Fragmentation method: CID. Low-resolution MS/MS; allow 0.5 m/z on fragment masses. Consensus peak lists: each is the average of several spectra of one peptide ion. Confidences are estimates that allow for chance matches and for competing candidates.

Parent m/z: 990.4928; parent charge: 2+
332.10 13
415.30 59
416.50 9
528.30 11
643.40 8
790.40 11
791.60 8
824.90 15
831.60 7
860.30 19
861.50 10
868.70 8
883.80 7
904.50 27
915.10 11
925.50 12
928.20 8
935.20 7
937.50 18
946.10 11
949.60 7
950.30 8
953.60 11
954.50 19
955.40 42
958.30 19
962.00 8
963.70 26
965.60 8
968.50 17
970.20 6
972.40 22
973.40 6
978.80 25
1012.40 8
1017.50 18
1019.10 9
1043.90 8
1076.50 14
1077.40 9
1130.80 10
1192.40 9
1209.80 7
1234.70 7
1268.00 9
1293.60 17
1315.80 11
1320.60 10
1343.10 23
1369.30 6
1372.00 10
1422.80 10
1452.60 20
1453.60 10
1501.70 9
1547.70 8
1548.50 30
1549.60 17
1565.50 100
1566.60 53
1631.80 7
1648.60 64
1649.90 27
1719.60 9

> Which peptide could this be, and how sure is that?
M[Oxidation]IAPEEYILNFDIPNGK
ID confidence: 0.99
Runners-up: none in contention

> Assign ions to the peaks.
- b3, 332.10
- y4, 415.30
- y5, 528.30
- y6, 643.40
- y7, 790.40
- y14 2+, 824.90
- y15 2+, 860.30
- y8, 904.50
- y9, 1017.50
- b9, 1076.50
- b9 13C, 1077.40
- y10, 1130.80
- y11, 1293.60
- b11-NH3, 1320.60
- y12, 1422.80
- b12, 1452.60
- b12 13C, 1453.60
- b13-H2O, 1547.70
- b13, 1565.50
- b13 13C, 1566.60
- y14-NH3, 1631.80
- y14, 1648.60
- y15, 1719.60

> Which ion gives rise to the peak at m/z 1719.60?
Assignment for m/z 1719.60: y15, i.e. the last 15 residues (APEEYILNFDIPNGK), charge 1+.

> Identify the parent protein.
Oxysterol-binding protein homolog C23B6.01c (SPCC23B6.01c, Q9UUA1), residues 355 to 371.